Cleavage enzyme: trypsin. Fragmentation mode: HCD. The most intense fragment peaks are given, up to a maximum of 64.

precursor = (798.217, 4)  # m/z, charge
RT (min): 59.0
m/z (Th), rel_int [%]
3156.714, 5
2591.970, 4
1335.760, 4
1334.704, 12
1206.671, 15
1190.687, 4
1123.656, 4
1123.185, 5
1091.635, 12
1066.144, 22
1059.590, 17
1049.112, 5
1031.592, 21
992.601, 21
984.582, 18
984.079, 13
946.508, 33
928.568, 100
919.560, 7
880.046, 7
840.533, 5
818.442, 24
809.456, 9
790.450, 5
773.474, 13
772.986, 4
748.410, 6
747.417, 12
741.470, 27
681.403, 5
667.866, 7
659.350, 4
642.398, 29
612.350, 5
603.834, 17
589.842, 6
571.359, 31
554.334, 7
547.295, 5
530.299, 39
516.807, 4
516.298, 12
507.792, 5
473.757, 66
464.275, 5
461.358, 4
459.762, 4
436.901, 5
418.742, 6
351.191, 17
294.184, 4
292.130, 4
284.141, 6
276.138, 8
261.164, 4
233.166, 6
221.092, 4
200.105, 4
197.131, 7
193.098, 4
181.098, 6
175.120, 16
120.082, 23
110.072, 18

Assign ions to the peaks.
[(110.072, "immonium H"), (120.082, "immonium F"), (175.120, "y1"), (197.131, "internal PV"), (200.105, "internal AQ"), (233.166, "internal LF-CO"), (261.164, "internal LF"), (276.138, "internal FQ"), (284.141, "internal PW"), (351.191, "b3"), (464.275, "b4"), (473.757, "b8 2+"), (530.299, "b9 2+"), (554.334, "y5-NH3"), (571.359, "y5"), (603.834, "b10 2+"), (642.398, "y6"), (659.350, "b11-NH3 2+"), (667.866, "b11 2+"), (741.470, "y7"), (747.417, "b6"), (772.986, "y15 2+"), (790.450, "a7"), (818.442, "b7"), (840.533, "y8"), (880.046, "y17 2+"), (919.560, "y18-H2O 2+"), (928.568, "y18 2+"), (946.508, "b8"), (984.079, "y19-NH3 2+"), (984.582, "y19-NH3 2+ isotope"), (992.601, "y19 2+"), (1031.592, "a9"), (1059.590, "b9"), (1066.144, "y20 2+"), (1091.635, "y11"), (1206.671, "b10"), (1334.704, "b11")]

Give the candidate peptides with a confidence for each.
HGRLPWAQLFQPTIALLRGGHVVAPVLSR (confidence 0.99)

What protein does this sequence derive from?
Glutathione hydrolase 5 proenzyme (GGT5, P36269), residues 154 to 182.